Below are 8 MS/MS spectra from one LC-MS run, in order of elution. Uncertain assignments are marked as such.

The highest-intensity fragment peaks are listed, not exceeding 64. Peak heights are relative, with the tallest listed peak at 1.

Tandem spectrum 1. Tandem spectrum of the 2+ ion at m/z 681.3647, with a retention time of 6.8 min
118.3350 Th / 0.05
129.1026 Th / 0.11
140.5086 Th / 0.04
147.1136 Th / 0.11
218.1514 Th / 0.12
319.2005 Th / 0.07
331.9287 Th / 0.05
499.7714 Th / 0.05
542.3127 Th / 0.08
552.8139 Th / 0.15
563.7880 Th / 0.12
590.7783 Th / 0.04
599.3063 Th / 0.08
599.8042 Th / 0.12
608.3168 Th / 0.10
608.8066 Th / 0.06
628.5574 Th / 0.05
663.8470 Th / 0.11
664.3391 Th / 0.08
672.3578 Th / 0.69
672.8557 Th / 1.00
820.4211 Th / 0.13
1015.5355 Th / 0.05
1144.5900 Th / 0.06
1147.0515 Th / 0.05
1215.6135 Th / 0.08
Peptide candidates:
#1 QEKRPPGSYTAK (0.90)
Elemental formula: C59H96N18O19 | Intensity explained: 82% | From protein: Histidine biosynthesis bifunctional protein HisIE (hisI, A0A1M6IUC1)
Peaks accounted for:
y1-H2O: 129.10
y1: 147.11
y2: 218.15
y3: 319.20
b4: 542.31
y10++: 552.81
b10-H2O++: 563.79
b11-H2O++: 599.31
b11-NH3++: 599.80
b11++: 608.32
parent-H2O++: 672.36
parent-NH3++: 672.86
y8: 820.42
b10: 1144.59
b11: 1215.61

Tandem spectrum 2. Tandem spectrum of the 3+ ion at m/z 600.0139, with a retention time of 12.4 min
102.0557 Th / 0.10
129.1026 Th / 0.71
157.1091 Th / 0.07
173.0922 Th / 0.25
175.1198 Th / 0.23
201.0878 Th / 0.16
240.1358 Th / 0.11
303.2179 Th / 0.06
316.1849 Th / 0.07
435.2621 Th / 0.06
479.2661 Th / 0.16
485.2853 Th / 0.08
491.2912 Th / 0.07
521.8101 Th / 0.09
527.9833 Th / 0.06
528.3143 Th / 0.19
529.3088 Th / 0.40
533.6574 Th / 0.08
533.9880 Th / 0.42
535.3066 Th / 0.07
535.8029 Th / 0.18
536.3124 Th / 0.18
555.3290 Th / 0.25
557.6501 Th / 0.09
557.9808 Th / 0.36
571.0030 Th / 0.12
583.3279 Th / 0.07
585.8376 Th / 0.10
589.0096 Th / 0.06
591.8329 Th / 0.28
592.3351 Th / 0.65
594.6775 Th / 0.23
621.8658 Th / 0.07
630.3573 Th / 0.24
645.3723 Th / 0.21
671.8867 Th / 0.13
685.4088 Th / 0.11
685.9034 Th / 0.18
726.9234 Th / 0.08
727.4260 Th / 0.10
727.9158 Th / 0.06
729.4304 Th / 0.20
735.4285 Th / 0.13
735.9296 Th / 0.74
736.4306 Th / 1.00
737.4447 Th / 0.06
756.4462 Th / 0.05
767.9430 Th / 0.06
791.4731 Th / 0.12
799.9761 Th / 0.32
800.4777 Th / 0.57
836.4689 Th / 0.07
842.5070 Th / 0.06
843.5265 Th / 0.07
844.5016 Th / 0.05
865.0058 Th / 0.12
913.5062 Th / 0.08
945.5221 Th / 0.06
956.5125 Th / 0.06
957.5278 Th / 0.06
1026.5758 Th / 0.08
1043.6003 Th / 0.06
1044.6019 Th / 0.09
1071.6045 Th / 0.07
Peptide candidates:
#1 AEKTQRLEIVTPERK (0.90)
Elemental formula: C77H136N24O25 | Intensity explained: 23% | From protein: ATP synthase epsilon chain (atpC, A0A1M6HP96)
Peaks accounted for:
imm. E: 102.06
y1-H2O: 129.10
a2: 173.09
b2: 201.09
y2: 303.22
y4: 529.31
b9++: 535.31
y5: 630.36
y12-NH3++: 726.92
y12-NH3++ M+1: 727.43
y6: 729.43
y12++: 735.43
y7: 842.51
b8: 956.51

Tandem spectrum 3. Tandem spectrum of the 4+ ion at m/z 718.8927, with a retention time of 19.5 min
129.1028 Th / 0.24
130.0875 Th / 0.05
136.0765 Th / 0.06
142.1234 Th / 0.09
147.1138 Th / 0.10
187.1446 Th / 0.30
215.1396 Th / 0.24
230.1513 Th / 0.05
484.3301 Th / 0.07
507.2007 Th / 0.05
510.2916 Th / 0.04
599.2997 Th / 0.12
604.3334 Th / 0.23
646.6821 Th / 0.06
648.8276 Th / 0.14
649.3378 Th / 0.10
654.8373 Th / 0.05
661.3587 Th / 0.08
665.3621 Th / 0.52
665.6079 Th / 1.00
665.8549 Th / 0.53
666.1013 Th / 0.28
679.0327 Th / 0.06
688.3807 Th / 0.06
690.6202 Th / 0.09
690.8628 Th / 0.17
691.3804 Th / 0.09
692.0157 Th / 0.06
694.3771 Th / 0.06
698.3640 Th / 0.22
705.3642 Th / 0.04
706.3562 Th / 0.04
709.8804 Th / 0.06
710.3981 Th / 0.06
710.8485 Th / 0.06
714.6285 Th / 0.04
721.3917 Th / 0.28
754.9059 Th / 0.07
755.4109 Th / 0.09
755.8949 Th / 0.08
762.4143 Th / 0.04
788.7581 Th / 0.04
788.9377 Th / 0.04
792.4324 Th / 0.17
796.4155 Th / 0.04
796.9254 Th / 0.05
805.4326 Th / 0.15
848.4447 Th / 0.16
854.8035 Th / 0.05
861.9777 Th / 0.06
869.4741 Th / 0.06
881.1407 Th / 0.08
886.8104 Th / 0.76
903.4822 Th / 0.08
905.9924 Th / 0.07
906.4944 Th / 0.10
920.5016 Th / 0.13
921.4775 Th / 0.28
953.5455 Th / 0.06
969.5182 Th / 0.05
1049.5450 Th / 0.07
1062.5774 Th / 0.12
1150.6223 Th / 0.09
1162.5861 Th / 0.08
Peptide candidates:
#1 ITPAGLRESHPHDVVITKEAPNYSLK (0.99)
Elemental formula: C128H206N36O39 | Intensity explained: 75% | From protein: Inosine-5'-monophosphate dehydrogenase (guaB, A0A1M6CIL3)
Peaks accounted for:
y1-H2O: 129.10
y1-NH3: 130.09
imm. Y: 136.08
y1: 147.11
a2: 187.14
b2: 215.14
int TK: 230.15
y4: 510.29
y16+++: 604.33
y24++++: 665.36
y24++++ M+1: 665.61
y24++++ M+2: 665.85
y24++++ M+3: 666.10
y18+++: 679.03
y25++++: 690.62
b19+++: 694.38
b13++: 706.36
parent-NH3++++: 714.63
y6: 721.39
b14++: 755.89
y14++: 788.94
y7: 792.43
b15-H2O++: 796.42
b15-NH3++: 796.93
b15++: 805.43
y15-H2O++: 848.44
b16++: 861.98
y24+++: 886.81
b17-H2O++: 903.48
y16++: 905.99
y16++ M+1: 906.49
y25+++: 920.50
y8: 921.48
b10: 1062.58
y10: 1150.62

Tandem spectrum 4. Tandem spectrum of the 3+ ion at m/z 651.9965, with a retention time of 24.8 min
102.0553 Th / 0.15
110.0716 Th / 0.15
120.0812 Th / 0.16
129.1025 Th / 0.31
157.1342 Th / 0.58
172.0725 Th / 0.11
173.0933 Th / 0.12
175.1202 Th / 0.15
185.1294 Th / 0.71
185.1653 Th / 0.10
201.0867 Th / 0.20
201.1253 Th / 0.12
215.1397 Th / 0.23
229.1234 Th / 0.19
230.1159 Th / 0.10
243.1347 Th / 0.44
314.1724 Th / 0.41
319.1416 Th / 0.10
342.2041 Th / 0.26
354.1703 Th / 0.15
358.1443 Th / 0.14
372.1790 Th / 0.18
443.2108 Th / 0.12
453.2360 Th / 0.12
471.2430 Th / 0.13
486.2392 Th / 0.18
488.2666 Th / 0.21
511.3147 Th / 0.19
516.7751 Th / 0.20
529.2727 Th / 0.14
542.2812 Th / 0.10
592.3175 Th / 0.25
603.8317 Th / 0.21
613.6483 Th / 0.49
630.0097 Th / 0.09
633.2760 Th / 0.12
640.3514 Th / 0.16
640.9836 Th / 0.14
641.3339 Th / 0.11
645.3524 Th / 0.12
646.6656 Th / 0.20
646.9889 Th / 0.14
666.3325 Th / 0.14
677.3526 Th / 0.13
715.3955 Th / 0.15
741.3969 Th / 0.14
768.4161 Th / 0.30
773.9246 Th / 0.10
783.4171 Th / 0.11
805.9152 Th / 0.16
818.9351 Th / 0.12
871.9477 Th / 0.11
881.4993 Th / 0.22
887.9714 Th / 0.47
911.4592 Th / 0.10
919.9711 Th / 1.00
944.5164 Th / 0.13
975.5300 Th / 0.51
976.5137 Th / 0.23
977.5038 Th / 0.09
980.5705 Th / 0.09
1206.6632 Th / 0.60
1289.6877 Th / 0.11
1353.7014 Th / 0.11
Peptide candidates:
#1 NGFAHFMLKEIHEQPR (0.90)
Elemental formula: C88H132N26O23S | Intensity explained: 9%
Peaks accounted for:
imm. E: 102.06
imm. H: 110.07
imm. F: 120.08
b2: 172.07
y1: 175.12
b3: 319.14
y4: 529.27
y5: 666.33
y15-H2O++: 911.46
Probably co-isolated: IAELEVLPMEKM(+15.99)PEVIQEHKAR, charge 4, m/z 652.35; its peaks: b2 185.13, b3 314.17, y4 511.31, y5 640.35, y6 768.42, y7 881.50, y8 980.57, y10 1206.66, y11 1353.70

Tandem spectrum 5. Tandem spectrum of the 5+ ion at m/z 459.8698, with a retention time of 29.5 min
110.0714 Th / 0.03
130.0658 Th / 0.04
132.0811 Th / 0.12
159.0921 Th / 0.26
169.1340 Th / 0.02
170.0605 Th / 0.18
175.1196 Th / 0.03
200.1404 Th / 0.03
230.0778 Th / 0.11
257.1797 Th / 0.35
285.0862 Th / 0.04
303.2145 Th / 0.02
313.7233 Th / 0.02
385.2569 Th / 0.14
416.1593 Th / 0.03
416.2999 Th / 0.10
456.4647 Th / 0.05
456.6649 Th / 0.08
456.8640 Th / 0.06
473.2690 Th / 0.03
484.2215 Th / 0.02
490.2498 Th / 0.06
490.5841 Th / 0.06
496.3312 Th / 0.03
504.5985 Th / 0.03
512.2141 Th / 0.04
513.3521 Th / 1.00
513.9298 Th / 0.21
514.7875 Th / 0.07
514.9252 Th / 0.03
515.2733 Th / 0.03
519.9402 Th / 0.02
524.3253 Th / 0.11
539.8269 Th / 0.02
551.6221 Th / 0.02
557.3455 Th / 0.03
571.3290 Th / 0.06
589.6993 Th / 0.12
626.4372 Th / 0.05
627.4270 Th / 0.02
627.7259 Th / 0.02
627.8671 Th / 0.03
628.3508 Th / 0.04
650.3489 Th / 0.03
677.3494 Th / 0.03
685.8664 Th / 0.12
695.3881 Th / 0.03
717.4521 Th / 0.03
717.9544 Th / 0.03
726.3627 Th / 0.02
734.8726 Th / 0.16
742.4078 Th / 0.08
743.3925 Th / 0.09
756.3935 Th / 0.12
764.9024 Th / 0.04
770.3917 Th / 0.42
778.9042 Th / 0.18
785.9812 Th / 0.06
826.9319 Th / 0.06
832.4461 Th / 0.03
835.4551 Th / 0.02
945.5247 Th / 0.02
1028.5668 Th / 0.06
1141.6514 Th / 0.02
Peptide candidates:
#1 WDNLPVHLRPEAGALLPLRK (0.99)
Elemental formula: C106H171N31O26 | Intensity explained: 65% | From protein: 3-isopropylmalate dehydrogenase (leuB, A0A1M6E4N2)
Peaks accounted for:
imm. H: 110.07
imm. W: 159.09
y3-NH3++: 200.14
int DN: 230.08
y4++: 257.18
y2: 303.21
y5++: 313.72
b3: 416.16
y3: 416.30
parent-NH3^5: 456.46
parent-NH3^5 M+1: 456.66
parent-NH3^5 M+2: 456.86
y4-NH3: 496.33
b4-NH3: 512.21
y4: 513.35
y14+++: 524.33
y15+++: 557.35
y16+++: 589.70
y5: 626.44
y13++: 717.45
y13++ M+1: 717.95
b13-NH3++: 734.87
b13++: 743.39
b14-NH3++: 770.39
b14++: 778.90
y14++: 785.98
b15-NH3++: 826.93
b15++: 835.46

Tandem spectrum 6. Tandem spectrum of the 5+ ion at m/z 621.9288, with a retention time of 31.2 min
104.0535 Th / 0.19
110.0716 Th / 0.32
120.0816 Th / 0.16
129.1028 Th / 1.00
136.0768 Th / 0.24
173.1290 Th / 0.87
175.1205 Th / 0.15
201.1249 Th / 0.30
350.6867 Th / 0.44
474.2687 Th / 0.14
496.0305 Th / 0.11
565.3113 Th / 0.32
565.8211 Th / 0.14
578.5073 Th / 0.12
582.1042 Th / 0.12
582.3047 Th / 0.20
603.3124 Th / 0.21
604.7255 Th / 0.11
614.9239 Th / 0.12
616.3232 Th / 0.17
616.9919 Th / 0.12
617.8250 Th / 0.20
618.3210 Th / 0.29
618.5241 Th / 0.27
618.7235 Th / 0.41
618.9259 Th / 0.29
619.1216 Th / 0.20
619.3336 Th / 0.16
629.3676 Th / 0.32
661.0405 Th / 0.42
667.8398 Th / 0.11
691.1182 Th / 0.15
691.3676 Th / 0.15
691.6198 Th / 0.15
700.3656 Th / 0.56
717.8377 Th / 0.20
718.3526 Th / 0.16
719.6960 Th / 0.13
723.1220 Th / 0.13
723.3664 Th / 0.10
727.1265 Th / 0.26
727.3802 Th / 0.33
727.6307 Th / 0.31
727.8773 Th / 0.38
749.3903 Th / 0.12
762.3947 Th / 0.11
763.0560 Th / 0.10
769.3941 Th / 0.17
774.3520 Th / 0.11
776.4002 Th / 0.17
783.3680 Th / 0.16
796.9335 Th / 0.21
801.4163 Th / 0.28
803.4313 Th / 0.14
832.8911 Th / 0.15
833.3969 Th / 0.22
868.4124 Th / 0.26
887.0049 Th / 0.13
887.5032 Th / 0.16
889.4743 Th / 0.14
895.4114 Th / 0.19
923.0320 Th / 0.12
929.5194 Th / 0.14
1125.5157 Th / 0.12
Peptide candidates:
#1 SLGSHNANNMVHATMVALKSLKTPEEVAR (0.99)
Elemental formula: C131H221N41O42S2 | Intensity explained: 54% | From protein: Small ribosomal subunit protein uS5 (rpsE, A0A1M6G9G6)
Peaks accounted for:
imm. M: 104.05
imm. H: 110.07
a2: 173.13
y1: 175.12
b2: 201.12
y6++: 350.69
y4: 474.27
y10++: 565.31
y5: 603.31
parent-H2O^5: 618.32
parent-NH3^5: 618.52
parent-NH3^5 M+1: 618.72
parent-NH3^5 M+2: 618.93
parent-NH3^5 M+3: 619.12
y11++: 629.37
y18+++: 661.04
y6: 700.37
b14++: 717.84
b15-H2O++: 774.35
b15++: 783.37
y7: 801.42
b16++: 832.89
b16++ M+1: 833.40
b17++: 868.41
y16++: 887.00
y16++ M+1: 887.50
b9: 895.41
y8: 929.52
b11: 1125.52

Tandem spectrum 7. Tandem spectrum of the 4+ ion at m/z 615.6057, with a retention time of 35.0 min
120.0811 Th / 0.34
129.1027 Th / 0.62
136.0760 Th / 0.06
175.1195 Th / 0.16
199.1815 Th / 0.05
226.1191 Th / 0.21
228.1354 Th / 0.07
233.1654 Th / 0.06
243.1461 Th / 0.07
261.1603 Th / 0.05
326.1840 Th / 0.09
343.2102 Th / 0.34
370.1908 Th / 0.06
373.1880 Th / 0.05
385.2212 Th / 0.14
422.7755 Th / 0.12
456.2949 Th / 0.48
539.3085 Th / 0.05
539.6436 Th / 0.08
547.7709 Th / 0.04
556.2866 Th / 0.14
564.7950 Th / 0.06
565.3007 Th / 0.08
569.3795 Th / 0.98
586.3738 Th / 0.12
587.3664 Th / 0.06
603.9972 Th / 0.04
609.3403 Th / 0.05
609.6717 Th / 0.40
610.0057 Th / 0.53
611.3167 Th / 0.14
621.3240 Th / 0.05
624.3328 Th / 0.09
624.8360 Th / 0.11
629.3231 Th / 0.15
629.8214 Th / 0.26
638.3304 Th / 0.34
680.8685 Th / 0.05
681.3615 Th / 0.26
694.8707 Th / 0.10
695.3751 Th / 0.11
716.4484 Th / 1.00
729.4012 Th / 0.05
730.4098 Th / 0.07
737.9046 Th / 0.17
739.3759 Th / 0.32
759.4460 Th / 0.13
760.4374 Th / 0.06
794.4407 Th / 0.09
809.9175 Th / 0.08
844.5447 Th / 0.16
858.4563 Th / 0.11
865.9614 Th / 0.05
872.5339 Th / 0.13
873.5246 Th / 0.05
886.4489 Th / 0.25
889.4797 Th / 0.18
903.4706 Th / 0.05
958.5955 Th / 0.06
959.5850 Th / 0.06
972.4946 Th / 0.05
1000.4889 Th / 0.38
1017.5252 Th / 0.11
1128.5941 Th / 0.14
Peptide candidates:
#1 LKYSPVAILLTNEKPEGALQFK (0.60)
#2 something unlisted (0.40)
Peaks accounted for:
imm. F: 120.08
y1-H2O: 129.10
imm. Y: 136.08
y10-NH3++: 565.30
y12++: 681.36
y13-NH3++: 729.40
y13++: 737.90
b7: 759.45
y14++: 794.44
b8: 872.53
y8: 889.48

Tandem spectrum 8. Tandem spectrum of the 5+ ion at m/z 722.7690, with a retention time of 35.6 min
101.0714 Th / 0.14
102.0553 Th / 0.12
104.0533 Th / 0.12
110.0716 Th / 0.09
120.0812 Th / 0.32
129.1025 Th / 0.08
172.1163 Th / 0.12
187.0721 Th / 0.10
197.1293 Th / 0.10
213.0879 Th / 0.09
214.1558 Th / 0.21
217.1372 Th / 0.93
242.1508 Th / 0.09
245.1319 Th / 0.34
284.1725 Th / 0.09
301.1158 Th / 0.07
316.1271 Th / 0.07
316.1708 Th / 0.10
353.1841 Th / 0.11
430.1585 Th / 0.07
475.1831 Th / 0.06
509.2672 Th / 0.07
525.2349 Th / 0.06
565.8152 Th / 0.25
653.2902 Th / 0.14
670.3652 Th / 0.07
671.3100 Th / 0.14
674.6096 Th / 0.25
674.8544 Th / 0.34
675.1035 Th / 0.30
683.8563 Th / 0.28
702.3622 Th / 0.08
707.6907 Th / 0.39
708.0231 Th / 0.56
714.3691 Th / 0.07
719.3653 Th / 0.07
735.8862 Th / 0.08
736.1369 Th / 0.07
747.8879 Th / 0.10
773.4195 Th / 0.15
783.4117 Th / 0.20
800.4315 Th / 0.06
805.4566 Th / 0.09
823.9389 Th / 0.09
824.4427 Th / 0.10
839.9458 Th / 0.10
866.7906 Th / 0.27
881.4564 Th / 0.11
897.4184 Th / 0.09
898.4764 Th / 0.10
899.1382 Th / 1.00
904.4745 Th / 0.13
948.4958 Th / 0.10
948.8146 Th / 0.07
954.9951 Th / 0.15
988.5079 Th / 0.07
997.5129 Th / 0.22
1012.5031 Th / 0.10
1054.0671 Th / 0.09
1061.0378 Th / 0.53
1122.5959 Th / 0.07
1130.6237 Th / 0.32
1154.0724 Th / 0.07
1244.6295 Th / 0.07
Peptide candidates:
#1 QIQGDEPFPPAWHISVELAQPLRYGENPHQR (0.90)
Elemental formula: C163H241N47O47 | Intensity explained: 41% | From protein: Bifunctional purine biosynthesis protein PurH (purH, A0A1M6IV41)
Peaks accounted for:
a1: 101.07
imm. E: 102.06
imm. H: 110.07
imm. F: 120.08
a2: 214.16
b2: 242.15
int QGD: 301.12
b3-NH3: 353.18
int QGDE: 430.16
b5-NH3: 525.23
b6-H2O: 653.29
b6: 671.31
y11-H2O++: 674.85
y11++: 683.86
parent-NH3^5: 719.37
y12++: 747.89
y13++: 783.41
y14++: 839.95
y22+++: 866.79
b8-H2O: 897.42
y23+++: 899.14
y15++: 904.47
y17-H2O++: 988.51
y17++: 997.51
y18++: 1054.07
y19++: 1122.60

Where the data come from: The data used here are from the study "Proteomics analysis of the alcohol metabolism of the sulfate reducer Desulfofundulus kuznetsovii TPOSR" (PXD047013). The sample originates from Desulfofundulus sp. TPOSR. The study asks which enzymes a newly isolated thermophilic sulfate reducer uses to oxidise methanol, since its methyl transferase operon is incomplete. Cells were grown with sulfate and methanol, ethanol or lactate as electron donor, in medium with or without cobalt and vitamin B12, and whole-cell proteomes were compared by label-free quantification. Recorded for this sample: strain: TPOSR (DSM 110707); genome: GCF_011393055.1; material: cells; treatment: lactate (20 mM) as electron donor; time: mid-exponential phase. The protein sample was treated with trypsin for digestion. MS2 spectra: HCD, acquired on Orbitrap Exploris 480.